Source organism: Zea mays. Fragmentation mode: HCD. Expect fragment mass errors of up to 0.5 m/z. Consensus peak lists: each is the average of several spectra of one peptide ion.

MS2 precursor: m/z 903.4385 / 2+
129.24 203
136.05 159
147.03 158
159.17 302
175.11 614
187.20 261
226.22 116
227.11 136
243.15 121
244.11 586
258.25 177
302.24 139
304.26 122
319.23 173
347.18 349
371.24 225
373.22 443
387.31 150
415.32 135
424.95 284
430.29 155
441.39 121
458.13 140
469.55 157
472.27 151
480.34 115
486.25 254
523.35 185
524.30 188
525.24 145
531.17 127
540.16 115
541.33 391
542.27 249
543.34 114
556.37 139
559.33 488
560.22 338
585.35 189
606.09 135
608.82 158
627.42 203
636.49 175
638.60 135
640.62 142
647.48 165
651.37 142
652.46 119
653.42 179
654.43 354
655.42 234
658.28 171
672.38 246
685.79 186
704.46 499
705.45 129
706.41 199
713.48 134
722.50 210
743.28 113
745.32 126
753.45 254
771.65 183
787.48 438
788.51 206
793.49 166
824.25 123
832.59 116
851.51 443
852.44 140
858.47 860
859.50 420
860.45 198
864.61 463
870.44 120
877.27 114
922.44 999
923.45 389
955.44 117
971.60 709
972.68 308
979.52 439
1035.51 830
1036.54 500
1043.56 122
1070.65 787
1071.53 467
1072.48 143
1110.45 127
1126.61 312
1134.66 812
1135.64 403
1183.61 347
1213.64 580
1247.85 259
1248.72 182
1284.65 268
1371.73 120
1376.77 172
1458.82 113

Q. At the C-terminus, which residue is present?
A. Arginine, i.e. R.

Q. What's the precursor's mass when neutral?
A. 1804.862 Da; that is (m/z − 1.00728) times 2.

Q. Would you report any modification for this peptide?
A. Modified: yes (oxidation on M10).

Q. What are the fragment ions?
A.
159.17,a2
175.11,y1
187.20,b2
302.24,b3
347.18,y3
430.29,b4
541.33,b5-18
559.33,b5
647.48,y6
654.43,b6-18
672.38,b6
704.46,y7
705.45,y7 isotope
753.45,b7-18
851.51,y8
852.44,y8 isotope
922.44,y9
923.45,y9 isotope
955.44,b9
1035.51,y10
1036.54,y10 isotope
1134.66,y11
1135.64,y11 isotope
1376.77,y13

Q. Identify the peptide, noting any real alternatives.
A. SVDQEIVIAM[Oxidation]GSNVGDR - 99%